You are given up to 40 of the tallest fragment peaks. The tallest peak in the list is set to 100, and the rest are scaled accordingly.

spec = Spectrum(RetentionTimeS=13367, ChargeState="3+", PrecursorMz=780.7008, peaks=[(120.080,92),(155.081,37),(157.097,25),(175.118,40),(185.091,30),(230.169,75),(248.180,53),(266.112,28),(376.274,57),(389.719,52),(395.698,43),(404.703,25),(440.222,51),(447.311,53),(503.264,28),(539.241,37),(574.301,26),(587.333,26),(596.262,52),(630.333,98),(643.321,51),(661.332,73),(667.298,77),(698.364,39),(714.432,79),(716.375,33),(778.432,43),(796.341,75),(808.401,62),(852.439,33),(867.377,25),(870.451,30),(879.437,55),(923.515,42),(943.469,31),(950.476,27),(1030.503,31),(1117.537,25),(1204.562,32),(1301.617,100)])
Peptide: [TMT6plex]-S[Phospho]AAGAEATAPSSSGQQPWATR
Match probability: 99%
Chemical formula: C92[13C]4H152N28[15N]O37P; Precursor mass error: +2.5 ppm; Intensity explained: 41%; Protein: Uncharacterized protein (CHLRE_08g375050v5, A8IZF3); Taxon: Chlamydomonas reinhardtii; Precursor neutral mass: 2339.081 Da
Identified fragments:
- y1, 175.118
- tag ion, 230.169
- b3, 539.241
- b4, 596.262
- y5, 630.333
- b5, 667.298
- b6-H3PO4, 698.364
- b6, 796.341
- b7, 867.377
- b8-H3PO4, 870.451
- y8, 943.469
- y9, 1030.503
- y10, 1117.537
- y11, 1204.562
- y12, 1301.617

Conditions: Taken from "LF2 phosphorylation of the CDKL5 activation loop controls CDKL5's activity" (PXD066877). Organism of origin: Chlamydomonas reinhardtii. Recorded for this sample: method: TMT 6-plex, Q Exactive Plus. Digest: trypsin. Fragmentation by HCD.